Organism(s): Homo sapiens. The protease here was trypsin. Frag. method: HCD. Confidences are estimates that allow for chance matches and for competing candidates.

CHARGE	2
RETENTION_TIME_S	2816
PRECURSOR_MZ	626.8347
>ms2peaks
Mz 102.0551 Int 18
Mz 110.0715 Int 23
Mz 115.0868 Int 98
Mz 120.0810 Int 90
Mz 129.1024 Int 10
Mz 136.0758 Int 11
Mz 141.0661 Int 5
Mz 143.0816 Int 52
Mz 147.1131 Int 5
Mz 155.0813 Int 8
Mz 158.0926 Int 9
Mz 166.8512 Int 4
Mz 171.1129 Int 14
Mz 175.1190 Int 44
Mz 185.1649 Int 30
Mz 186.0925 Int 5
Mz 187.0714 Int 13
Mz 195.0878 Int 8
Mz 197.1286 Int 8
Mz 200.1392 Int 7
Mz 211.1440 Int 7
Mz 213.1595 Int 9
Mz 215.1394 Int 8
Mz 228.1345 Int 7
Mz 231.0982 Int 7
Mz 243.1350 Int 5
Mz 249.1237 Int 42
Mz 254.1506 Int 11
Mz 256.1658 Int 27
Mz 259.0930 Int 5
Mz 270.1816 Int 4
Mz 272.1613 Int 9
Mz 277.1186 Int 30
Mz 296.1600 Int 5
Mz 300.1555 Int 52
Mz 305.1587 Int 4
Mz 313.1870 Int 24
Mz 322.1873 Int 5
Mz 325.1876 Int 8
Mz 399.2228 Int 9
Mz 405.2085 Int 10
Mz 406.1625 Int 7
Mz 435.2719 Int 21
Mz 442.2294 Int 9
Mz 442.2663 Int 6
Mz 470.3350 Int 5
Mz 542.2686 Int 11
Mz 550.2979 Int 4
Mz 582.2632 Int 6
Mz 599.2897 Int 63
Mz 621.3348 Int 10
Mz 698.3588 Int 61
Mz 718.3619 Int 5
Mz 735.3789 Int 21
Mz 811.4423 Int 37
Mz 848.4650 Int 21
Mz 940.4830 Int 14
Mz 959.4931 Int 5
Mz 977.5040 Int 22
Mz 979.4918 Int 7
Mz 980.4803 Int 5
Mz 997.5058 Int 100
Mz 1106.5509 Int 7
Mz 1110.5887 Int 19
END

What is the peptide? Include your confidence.
(carb)-VIGELVGHTER
Probability correct: 0.99
Also possible: none close

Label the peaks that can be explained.
y9 (997.51); a1 (115.09); y5 (599.29); y6 (698.36); b1 (143.08); int. IGE (300.16); y1 (175.12); y7 (811.44); int. LV-CO (185.16); b2 (256.17); b3 (313.19); imm. H (110.07); b8 (848.47); y10 (1110.59); imm. E (102.06); y8 (940.48); int. IG (171.11); int. GE (187.07); y4 (542.27); y3 (405.21); int. LV (213.16); y1-NH3 (158.09); int. GELV (399.22); b4 (442.23); int. EL-CO (215.14); int. GH (195.09); y9-H2O (979.49); int. TE (231.10); y5-NH3 (582.26); y9-NH3 (980.48); int. EL (243.14); int. LVG (270.18)